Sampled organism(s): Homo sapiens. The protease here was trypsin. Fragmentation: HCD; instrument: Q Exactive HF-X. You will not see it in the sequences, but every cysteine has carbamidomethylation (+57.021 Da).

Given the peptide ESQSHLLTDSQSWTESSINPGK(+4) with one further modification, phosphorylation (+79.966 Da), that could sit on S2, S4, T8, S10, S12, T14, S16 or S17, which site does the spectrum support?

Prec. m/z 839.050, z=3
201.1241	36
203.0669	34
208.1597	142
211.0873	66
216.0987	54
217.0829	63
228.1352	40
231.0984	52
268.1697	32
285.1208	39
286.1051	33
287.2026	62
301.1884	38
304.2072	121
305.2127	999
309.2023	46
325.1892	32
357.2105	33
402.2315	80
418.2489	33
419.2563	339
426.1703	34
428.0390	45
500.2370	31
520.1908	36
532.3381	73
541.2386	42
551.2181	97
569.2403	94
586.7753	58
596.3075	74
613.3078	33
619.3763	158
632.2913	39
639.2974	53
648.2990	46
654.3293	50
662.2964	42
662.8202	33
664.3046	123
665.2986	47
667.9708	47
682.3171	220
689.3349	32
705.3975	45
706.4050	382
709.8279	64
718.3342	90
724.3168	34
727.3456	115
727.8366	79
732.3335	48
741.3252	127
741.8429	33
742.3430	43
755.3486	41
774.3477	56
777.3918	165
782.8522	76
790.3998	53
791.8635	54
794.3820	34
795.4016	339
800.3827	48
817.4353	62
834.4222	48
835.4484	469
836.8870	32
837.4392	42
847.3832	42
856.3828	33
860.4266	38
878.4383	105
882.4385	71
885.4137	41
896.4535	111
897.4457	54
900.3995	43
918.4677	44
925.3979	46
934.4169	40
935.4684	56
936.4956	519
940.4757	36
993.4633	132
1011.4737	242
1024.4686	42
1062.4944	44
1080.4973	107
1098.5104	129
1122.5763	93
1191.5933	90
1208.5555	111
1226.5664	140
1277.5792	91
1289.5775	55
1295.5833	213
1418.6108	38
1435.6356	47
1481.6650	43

Modification site S12, peptide ESQSHLLTDSQS(ph)WTESSINPGK(+4). For b10 at 1098.5104, b11 at 1226.5664 and y11 at 1289.5775, S12 gives a match and placement on S10 gives none. Compatible with y9 at 936.4956 and y10 at 1122.5763: S12. Not compatible: T14. With the modification on S12 there is a fit to b9 at 1011.4737, b10 at 1098.5104 and b11 at 1226.5664; with it on T8 there is not.

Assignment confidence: confident, 99%
Peak labels: 305.2127 [y3], 936.4956 [y9], 835.4484 [y8], 706.4050 [y7], 795.4016 [b7], 419.2563 [y4], 1011.4737 [b9], 682.3171 [b6], 1295.5833 [b12-H3PO4], 777.3918 [b7-H2O], 619.3763 [y6], 208.1597 [y2], 1226.5664 [b11], 993.4633 [b9-H2O], 1098.5104 [b10], 664.3046 [b6-H2O], 896.4535 [b8], 1208.5555 [b11-H2O], 1080.4973 [b10-H2O], 878.4383 [b8-H2O], 551.2181 [b5-H2O], 1122.5763 [y10], 1191.5933 [y11-H3PO4], 402.2315 [y4-NH3], 596.3075 [y11-H3PO4^2+], 532.3381 [y5], 217.0829 [b2], 287.2026 [y3-H2O], 817.4353 [y8-H2O], 1289.5775 [y11], 216.0987 [int(SQ)], 791.8635 [b14-H3PO4^2+], 231.0984 [int(TE)], 648.2990 [b12-H3PO4^2+], 1481.6650 [b13-H3PO4], 228.1352 [int(IN)], 285.1208 [b5^2+], 301.1884 [y6-H2O^2+], 201.1241 [int(SI)], 203.0669 [int(DS)], 856.3828 [b15-H3PO4^2+], 325.1892 [int(INP)]